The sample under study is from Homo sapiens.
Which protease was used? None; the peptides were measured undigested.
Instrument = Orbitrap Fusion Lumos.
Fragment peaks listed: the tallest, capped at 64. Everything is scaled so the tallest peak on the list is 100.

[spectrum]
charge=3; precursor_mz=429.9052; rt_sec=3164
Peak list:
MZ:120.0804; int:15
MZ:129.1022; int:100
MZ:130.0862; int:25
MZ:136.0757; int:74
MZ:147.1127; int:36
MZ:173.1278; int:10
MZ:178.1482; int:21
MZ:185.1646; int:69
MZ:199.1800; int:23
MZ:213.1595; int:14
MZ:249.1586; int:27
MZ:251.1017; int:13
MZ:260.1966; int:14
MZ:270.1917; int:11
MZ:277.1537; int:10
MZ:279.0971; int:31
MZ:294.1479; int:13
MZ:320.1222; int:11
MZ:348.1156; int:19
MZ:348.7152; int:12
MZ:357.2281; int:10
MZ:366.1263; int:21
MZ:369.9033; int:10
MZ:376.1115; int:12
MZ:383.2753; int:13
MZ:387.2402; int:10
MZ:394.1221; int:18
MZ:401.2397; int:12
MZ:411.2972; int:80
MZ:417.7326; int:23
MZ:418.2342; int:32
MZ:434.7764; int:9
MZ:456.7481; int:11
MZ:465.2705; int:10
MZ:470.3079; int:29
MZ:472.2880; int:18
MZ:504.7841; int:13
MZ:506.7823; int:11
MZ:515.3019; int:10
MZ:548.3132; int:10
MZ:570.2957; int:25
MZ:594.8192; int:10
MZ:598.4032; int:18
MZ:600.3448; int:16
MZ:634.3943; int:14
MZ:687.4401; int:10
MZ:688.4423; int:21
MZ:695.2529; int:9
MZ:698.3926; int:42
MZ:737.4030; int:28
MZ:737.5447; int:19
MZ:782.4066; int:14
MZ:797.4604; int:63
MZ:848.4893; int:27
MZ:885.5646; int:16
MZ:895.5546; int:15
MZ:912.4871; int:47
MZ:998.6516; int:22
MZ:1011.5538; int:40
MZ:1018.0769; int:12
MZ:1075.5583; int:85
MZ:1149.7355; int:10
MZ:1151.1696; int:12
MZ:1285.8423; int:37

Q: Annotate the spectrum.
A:
y1-H2O: 129.10
y8: 1075.56
imm Y: 136.08
a2: 185.16
y6: 797.46
y7: 912.49
y5: 698.39
y8-CH4SO: 1011.55
y1: 147.11
y7-CH4SO: 848.49
y4: 570.30
y1-NH3: 130.09
b2: 213.16
y5-CH4SO: 634.39
y2: 294.15
y7^2: 456.75
y9^2: 594.82

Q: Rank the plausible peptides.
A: VIYDVKYLM(ox)K
Assignment confidence: 99%

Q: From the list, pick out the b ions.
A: b2.